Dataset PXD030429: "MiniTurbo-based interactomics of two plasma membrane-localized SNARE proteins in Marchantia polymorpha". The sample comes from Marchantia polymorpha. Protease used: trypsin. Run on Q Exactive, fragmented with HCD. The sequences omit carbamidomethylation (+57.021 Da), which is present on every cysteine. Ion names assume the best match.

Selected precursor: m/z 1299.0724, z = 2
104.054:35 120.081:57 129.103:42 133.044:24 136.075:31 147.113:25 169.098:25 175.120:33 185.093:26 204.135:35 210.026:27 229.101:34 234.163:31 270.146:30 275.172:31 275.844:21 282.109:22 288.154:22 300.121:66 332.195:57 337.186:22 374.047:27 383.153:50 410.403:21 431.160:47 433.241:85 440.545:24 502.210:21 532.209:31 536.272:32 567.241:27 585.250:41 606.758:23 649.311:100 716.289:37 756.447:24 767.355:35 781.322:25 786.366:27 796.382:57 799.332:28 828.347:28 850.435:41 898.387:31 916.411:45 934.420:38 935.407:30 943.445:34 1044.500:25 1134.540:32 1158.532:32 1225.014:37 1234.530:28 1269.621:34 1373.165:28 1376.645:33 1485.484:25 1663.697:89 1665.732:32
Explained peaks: 104.054 -> imm(M), 120.081 -> imm(F), 129.103 -> y1-H2O, 147.113 -> y1, 185.093 -> internal PS, 204.135 -> y2, 229.101 -> b2, 275.172 -> y3, 282.109 -> internal PSD-H2O, 300.121 -> internal PSD, 332.195 -> y4, 431.160 -> b4, 433.241 -> y5, 532.209 -> b5, 649.311 -> y7, 716.289 -> b7-H2O, 796.382 -> y8, 916.411 -> b9-H2O, 934.420 -> b9, 943.445 -> y9, 1044.500 -> y10, 1158.532 -> y11, 1376.645 -> y13
Call: MPSDTTTTVGDDAFNTFFSETGAGK
Confidence: almost certain, 99%
Also possible: none
PTMs: none
Cleavages seen: 15 of 24
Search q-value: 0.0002
Precursor neutral mass: 2596.130 Da